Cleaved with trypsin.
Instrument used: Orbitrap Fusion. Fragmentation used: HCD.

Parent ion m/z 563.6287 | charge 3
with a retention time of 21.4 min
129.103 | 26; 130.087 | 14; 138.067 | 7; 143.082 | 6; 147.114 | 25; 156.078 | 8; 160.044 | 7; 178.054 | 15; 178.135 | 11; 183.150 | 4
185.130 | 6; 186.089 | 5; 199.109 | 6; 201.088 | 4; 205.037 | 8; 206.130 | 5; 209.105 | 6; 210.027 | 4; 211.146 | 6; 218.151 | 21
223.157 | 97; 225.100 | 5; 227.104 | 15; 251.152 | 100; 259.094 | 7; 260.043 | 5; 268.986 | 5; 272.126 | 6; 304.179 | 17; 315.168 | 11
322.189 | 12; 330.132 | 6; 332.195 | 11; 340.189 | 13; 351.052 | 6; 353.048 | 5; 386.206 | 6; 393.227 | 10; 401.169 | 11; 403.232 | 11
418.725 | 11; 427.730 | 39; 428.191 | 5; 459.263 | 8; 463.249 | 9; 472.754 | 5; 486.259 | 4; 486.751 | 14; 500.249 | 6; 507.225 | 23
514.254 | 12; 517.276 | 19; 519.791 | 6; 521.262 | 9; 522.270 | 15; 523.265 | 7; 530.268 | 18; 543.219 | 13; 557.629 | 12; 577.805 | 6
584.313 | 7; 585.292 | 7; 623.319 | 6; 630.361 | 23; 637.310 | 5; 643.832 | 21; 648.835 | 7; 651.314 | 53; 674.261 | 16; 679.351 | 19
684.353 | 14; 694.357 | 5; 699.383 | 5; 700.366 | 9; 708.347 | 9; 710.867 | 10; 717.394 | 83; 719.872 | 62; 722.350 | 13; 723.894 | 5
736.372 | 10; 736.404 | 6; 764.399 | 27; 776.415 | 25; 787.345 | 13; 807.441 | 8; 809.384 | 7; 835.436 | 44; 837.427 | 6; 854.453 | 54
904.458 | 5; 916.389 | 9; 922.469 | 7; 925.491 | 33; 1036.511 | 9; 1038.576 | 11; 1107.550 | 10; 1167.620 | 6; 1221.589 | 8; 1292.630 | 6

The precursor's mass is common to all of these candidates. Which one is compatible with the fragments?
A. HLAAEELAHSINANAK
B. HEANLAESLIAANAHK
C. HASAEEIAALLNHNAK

(A)
The counts of b and y ions that match are 31 for A, 2 for B and 8 for C.

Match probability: 99%
What each peak is:
  147.11 y1 +K
  218.15 y2 +A
  332.20 y3 +N
  403.23 y4 +A
  517.28 y5 +N
  630.36 y6 +I
  717.39 y7 +S
  854.45 y8 +H
  427.73 y8++
  925.49 y9 +A
  463.25 y9++
  1038.58 y10 +L
  519.79 y10++
  1167.62 y11 +E
  584.31 y11++
  648.84 y12++ +E
  684.35 y13++ +A
  719.87 y14++ +A
  776.42 y15++ +L
  251.15 b2 +HL
  322.19 b3 +A
  393.23 b4 +A
  522.27 b5 +E
  651.31 b6 +E
  764.40 b7 +L
  835.44 b8 +A
  486.75 b9++ +H
  530.27 b10++ +S
  643.83 b12++ +IN
  679.35 b13++ +A
  736.37 b14++ +N
  129.10 y1-H2O
  130.09 y1-NH3
  315.17 y3-NH3
  386.21 y4-NH3
  500.25 y5-NH3
  699.38 y7-H2O
  700.37 y7-NH3
  837.43 y8-NH3
  418.73 y8-H2O++
  710.87 y14-H2O++
  304.18 b3-H2O
  521.26 b10-H2O++
  577.81 b11-H2O++
  223.16 a2
  623.32 a6
  736.40 a7
  807.44 a8
  557.63 p-H2O+++
  143.08 int(AA)
  185.13 int(LA)
  186.09 int(NA)
  201.09 int(AE)
  209.11 int(AH)
  225.10 int(HS)
  259.09 int(EE)
  272.13 int(AAE)
  330.13 int(AEE)
  401.17 int(AAEE)